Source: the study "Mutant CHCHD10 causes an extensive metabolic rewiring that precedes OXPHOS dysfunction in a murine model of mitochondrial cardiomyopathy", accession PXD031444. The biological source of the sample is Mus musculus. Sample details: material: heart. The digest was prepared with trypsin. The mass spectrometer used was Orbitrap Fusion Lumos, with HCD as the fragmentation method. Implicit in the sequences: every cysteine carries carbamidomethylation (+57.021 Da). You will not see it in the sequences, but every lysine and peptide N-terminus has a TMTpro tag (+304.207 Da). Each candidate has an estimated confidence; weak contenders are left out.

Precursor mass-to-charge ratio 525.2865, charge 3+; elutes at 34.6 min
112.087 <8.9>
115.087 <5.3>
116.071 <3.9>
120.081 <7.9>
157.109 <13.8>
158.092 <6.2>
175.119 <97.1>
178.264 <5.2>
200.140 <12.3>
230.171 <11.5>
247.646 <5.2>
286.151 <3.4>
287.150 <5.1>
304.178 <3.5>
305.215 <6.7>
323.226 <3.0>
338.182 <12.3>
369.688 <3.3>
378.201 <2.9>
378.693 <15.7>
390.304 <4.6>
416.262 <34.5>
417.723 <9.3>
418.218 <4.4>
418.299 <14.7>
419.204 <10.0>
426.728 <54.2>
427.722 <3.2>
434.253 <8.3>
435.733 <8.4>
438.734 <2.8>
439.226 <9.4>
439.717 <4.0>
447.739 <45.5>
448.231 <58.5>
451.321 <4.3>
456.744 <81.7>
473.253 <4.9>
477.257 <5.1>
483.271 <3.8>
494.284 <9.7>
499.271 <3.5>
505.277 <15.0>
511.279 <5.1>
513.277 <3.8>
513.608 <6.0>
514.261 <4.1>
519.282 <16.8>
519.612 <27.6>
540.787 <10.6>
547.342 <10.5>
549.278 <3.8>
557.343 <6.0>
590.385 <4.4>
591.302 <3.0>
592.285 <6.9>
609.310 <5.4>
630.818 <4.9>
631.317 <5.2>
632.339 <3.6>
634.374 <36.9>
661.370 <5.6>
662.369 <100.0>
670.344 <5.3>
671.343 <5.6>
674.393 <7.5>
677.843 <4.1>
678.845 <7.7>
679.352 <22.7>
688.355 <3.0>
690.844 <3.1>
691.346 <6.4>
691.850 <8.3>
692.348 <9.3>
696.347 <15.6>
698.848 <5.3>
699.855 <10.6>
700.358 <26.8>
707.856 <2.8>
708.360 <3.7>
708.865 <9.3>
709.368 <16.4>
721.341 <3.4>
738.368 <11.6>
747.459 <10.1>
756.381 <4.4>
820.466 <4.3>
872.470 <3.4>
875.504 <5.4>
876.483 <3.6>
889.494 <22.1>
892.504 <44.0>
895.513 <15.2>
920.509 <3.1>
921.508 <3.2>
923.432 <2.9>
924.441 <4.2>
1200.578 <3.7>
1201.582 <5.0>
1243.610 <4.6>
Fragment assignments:
imm R-NH3: 112.087
imm F: 120.081
y1-H2O: 157.109
y1-NH3: 158.092
y1: 175.119
y3++: 247.646
FR internal: 304.178
intact tag: 305.215
a1: 390.304
b1: 418.299
DFR internal: 419.204
y6-H2O++: 447.739
y6-NH3++: 448.231
y6++: 456.744
y3-NH3: 477.257
b5++: 483.271
y3: 494.284
y7++: 514.261
precursor-H2O+++: 519.282
precursor-NH3+++: 519.612
b6++: 540.787
b2: 547.342
y4-H2O: 591.302
y4-NH3: 592.285
y4: 609.310
a3: 634.374
b3: 662.369
b8-NH3++: 691.850
b8-NH3++ iso1: 692.348
Hits:
1. LEDFRDYRR [very high]
Molecular formula: C63[13C]7H109N19[15N]2O20; Mass error: +2.8 ppm; Explained intensity: 51%; Cleavages seen: 6 of 8; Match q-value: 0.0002; Precursor neutral mass: 1572.838 Da